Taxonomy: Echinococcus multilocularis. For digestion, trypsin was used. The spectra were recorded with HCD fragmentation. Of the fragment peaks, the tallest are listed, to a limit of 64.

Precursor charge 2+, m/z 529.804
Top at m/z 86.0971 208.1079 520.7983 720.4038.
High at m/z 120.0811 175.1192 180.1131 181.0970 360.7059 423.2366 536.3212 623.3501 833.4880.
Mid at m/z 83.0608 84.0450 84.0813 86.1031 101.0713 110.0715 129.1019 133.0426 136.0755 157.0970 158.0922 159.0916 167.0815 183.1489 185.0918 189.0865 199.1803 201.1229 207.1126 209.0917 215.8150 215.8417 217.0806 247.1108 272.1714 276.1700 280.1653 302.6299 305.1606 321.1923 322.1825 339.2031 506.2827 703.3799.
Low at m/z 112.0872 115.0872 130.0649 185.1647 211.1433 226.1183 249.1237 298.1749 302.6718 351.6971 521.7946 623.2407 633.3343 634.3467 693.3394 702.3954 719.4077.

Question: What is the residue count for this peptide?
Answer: 9 residues long.

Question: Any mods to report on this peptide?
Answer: None.

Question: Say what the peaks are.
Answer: 175.12 = y1; 423.24 = y3; 536.32 = y4; 623.35 = y5; 720.40 = y6; 360.71 = y6(2+); 833.49 = y7; 226.12 = b2; 339.20 = b3; 158.09 = y1-17; 305.16 = y2-17; 702.40 = y6-18; 703.38 = y6-17; 351.70 = y6-18(2+); 208.11 = b2-18; 209.09 = b2-17; 321.19 = b3-18; 719.41 = b7-18; 101.07 = a1; 520.80 = precursor-18(2+); 157.10 = int PS-28; 167.08 = int PS-18; 183.15 = int PL-28; 185.09 = int PS; 201.12 = int SL; 211.14 = int PL; 249.12 = int TF; 280.17 = int LPS-18; 298.17 = int LPS; 84.05 = immonium Q-17; 86.10 = immonium L/I; 112.09 = immonium R-17; 120.08 = immonium F

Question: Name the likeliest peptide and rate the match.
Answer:
1) QPLPSLTFR | almost certain, 99%

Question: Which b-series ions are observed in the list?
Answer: b2 and b3.